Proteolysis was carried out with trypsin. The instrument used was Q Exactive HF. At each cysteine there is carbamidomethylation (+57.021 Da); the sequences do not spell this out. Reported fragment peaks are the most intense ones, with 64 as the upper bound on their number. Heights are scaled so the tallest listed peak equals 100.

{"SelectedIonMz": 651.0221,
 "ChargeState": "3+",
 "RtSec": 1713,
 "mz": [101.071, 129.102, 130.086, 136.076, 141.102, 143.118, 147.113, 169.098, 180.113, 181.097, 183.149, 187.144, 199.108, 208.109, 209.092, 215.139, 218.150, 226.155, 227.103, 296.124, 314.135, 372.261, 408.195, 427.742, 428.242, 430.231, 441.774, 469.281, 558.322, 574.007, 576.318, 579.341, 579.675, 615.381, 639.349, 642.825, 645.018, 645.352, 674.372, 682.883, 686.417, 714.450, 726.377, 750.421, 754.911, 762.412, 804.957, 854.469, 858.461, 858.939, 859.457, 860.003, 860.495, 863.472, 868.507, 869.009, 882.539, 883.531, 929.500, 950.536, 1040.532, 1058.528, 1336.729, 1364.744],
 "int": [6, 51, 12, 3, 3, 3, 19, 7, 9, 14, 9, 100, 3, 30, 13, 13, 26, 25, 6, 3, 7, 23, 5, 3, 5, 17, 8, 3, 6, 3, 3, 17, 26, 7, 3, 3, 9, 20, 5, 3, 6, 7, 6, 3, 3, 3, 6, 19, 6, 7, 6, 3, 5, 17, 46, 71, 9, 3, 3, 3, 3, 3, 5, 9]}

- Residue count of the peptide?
  The peptide has 18 residues.

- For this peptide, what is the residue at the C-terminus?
  K, lysine.

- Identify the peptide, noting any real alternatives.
    QPPESLKLEAGDKKPDAK - very strong, 99%

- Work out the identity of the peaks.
  101.071 is a1, 129.102 is y1-H2O, 130.086 is y1-NH3, 147.113 is y1, 208.109 is b2-H2O, 209.092 is b2-NH3, 218.150 is y2, 296.124 is internal-PES-H2O, 314.135 is internal-PES, 430.231 is y4, 558.322 is y5, 645.018 is parent-H2O+++, 645.352 is parent-NH3+++, 686.417 is y6, 750.421 is y14++, 762.412 is b7-H2O, 854.469 is y16-H2O++, 858.461 is y8, 858.939 is b16-NH3++, 859.457 is y8 13C, 863.472 is y16++, 929.500 is y9, 1040.532 is y10-H2O, 1058.528 is y10
Another precursor seems to contribute: TIPITREEKPAVTAAPKK [z=3] - 215.139 is b2, 372.261 is y3, 615.381 is y6, 714.450 is y7, 882.539 is y9